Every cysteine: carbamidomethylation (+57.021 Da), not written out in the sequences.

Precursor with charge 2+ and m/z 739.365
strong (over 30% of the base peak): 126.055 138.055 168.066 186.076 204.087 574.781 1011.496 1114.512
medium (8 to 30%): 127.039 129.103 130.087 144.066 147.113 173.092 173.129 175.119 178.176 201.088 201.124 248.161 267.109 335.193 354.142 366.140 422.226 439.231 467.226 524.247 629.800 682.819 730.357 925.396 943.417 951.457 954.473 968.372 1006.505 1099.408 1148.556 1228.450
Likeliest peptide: ISQ[+0.9840]HGGSSTSLSSTK (high, 99%)
Modifications: deamidation on Q3
Elemental formula: C59H100N18O26
Bond coverage: 10 of 14
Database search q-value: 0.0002
From protein: Serine/threonine-protein kinase DCLK1 (Dclk1, Q9JLM8)
Position in protein: 346-360
Protein's organism: Mus musculus
Annotated peaks: 147.113 [y1+]; 248.161 [y2+]; 335.193 [y3+]; 422.226 [y4+]; 954.473 [y10+]; 1011.496 [y11+]; 1148.556 [y12+]; 574.781 [y12++]; 682.819 [y14++]; 201.124 [b2+]; 467.226 [b4+]; 524.247 [b5+]; 943.417 [b10+]; 129.103 [y1-H2O+]; 130.087 [y1-NH3+]; 925.396 [b10-H2O+]; 173.129 [a2+]; 439.231 [a4+]; 730.357 [p-H2O++]; 354.142 [int SQ[+0.9840]H]

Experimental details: Sample details: organism: Mus musculus; material: brain; treatment: sialidase. Digestion of the proteins employed trypsin. Mass spectrometer Orbitrap Fusion Lumos, fragmentation HCD.